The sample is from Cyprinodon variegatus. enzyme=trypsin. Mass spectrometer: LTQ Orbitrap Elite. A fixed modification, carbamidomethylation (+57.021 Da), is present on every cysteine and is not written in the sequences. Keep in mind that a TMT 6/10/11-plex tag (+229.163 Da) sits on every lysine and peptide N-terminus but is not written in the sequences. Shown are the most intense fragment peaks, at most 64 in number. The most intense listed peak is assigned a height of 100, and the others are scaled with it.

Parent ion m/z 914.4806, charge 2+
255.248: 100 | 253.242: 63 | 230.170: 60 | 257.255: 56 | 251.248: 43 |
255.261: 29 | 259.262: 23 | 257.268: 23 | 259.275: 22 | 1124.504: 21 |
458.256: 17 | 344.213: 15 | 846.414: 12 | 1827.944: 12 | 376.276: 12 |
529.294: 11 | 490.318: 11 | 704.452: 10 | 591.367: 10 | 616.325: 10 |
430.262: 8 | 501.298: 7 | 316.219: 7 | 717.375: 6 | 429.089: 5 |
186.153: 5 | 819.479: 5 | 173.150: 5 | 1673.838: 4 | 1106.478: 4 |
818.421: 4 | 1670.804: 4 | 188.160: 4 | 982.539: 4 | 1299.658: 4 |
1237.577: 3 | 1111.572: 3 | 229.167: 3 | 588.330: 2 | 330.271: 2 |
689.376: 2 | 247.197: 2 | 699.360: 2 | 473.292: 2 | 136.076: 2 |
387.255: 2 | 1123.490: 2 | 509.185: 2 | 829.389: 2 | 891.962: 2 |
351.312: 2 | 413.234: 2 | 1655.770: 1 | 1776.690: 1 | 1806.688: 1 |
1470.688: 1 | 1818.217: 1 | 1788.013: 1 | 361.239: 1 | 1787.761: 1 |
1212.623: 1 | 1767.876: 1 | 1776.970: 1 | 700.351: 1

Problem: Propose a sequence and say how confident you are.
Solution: NNASTEYDLTNK
Confidence in the match: 99%
Alternative assignments: n/a

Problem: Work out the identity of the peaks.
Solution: {"immonium Y": 136.076, "whole tag": 230.170, "a1": 316.219, "b1": 344.213, "y1": 376.276, "a2": 430.262, "b2": 458.256, "y2-NH3": 473.292, "y2": 490.318, "a3": 501.298, "TEYD internal": 509.185, "b3": 529.294, "a4": 588.330, "y3": 591.367, "b4": 616.325, "a5": 689.376, "b5-H2O": 699.360, "b5-NH3": 700.351, "y4": 704.452, "b5": 717.375, "a6": 818.421, "y5": 819.479, "b6-NH3": 829.389, "b6": 846.414, "y6": 982.539, "b8": 1124.504, "y8": 1212.623, "y9": 1299.658, "prec": 1827.944}

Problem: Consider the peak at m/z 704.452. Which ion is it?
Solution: The annotation at m/z 704.452 is y4, which stands for the last 4 residues (LTNK), charge 1+.

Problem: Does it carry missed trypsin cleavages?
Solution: Missed cleavages: none.

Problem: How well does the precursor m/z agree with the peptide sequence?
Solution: Compared with the calculated m/z (914.4781), the error amounts to +2.8 ppm.